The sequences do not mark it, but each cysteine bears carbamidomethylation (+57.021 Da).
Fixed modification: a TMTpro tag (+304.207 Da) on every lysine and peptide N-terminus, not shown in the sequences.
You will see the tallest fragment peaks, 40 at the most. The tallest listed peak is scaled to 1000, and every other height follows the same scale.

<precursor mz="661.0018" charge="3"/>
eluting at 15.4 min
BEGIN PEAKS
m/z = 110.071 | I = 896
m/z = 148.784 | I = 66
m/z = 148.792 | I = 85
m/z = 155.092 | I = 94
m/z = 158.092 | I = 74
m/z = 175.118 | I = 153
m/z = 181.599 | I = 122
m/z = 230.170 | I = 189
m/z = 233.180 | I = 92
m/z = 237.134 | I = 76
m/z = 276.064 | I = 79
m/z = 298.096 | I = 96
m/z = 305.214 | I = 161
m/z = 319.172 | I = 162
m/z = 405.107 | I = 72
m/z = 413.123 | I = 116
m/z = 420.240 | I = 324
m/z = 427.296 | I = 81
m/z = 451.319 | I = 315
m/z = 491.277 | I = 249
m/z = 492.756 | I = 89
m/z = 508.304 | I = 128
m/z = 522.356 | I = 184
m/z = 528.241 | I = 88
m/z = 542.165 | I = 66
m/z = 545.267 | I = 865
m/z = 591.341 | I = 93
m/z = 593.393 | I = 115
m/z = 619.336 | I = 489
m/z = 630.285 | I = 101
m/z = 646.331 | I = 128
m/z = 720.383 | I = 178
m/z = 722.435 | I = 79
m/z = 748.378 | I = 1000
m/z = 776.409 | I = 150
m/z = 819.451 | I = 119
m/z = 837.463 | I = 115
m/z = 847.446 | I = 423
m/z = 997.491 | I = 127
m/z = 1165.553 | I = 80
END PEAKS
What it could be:
1) DAQEVHCDEAAK (99%)
PTMs: only the fixed ones
Error: -1.6 ppm
Matched intensity: 69%
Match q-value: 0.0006
Protein match: Biotinidase (Btd, Q8CIF4)
Position in protein: 351-362
Observed mass: 1979.984 Da
Peak labels: 110.07 [imm(H)] | 237.13 [internal VH] | 276.06 [internal CD] | 298.10 [internal HC] | 305.21 [cleaved tag] | 405.11 [internal CDE] | 413.12 [internal HCD] | 420.24 [b1] | 451.32 [y1] | 491.28 [b2] | 492.76 [b6 2+] | 522.36 [y2] | 542.17 [internal HCDE] | 591.34 [a3] | 593.39 [y3] | 619.34 [b3] | 630.29 [b8 2+] | 720.38 [a4] | 722.44 [y4] | 748.38 [b4] | 819.45 [y5-H2O] | 837.46 [y5] | 847.45 [b5] | 997.49 [y6]

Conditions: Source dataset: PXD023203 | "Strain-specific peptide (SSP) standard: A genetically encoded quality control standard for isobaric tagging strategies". The sample was prepared from Mus musculus. Sample conditions: material: liver; mixed channels: liver from 8 mouse strains (129S1/SvImJ, A/J, C57BL/6J, CAST/EiJ, NOD/ShiLtJ, NZO/HlLtJ, PWK/PhJ, WSB/EiJ). Enzyme used for proteolysis: trypsin. Run on Orbitrap Eclipse, fragmented with HCD.